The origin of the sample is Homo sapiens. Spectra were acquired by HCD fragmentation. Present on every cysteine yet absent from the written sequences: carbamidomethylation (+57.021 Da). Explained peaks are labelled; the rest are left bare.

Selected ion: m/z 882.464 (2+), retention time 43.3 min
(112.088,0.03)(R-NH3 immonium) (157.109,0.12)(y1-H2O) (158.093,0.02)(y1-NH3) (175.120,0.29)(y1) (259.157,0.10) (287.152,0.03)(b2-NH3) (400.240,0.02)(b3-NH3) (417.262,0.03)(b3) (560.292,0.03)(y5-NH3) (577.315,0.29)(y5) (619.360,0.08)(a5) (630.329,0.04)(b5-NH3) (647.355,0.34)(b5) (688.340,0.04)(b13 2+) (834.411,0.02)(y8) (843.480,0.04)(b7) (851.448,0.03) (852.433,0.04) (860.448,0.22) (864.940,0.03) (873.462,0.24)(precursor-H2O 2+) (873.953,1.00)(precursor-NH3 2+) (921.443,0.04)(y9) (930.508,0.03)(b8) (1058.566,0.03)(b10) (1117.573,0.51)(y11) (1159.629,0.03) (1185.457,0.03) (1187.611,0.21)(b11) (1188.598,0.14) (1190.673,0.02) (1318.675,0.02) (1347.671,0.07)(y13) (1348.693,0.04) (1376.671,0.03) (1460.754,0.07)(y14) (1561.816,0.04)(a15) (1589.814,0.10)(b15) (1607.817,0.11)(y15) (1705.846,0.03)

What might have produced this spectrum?
1. RFITEPVSGAEMGTLR, 0.99

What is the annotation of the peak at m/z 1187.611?
At m/z 1187.611 the ion is b11, which denotes the first 11 residues (RFITEPVSGAE), charge 1+.